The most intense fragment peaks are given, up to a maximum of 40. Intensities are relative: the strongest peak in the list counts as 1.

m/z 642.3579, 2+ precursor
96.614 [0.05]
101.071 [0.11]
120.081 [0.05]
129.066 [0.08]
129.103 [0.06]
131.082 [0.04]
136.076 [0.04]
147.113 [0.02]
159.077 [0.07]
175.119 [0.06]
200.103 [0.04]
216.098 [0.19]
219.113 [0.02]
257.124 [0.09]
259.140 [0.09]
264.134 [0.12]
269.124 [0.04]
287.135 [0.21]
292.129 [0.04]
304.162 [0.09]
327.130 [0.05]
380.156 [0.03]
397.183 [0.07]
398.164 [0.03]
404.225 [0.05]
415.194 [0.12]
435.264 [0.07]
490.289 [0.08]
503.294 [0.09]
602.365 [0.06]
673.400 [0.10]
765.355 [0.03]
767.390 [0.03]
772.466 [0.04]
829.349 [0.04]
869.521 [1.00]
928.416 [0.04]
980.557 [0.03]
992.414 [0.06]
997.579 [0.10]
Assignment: SAGAQPVAVVTQR (confident)
PTMs: none | Formula: C54H94N18O18 | Monoisotopic mass: 1282.6993 Da | Precursor mass error: +1.5 ppm | Matched intensity: 79% | Backbone bonds with an ion: 10 of 12 | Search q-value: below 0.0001 | Order taken from the database: S1-A2, T11-Q12
Interpreted peaks: 869.521 -> y8; 287.135 -> b4; 216.098 -> b3; 415.194 -> b5; 101.071 -> imm(Q); 673.400 -> y6; 997.579 -> y9; 259.140 -> a4; 257.124 -> int. GAQ; 503.294 -> y4; 129.066 -> int. AG; 490.289 -> y9-H2O 2+; 159.077 -> b2; 397.183 -> b5-H2O; 435.264 -> y8 2+; 175.119 -> y1; 602.365 -> y5; 404.225 -> y3; 772.466 -> y7; 269.124 -> b4-H2O; 131.082 -> a2; 200.103 -> int. AQ; 980.557 -> y9-NH3; 398.164 -> b5-NH3

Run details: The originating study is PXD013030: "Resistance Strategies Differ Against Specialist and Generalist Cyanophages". Experimental condition: organism: Synechococcus; treatment: cyanophage infection. Digestion of the proteins employed trypsin. Recorded with HCD fragmentation (instrument: Q Exactive).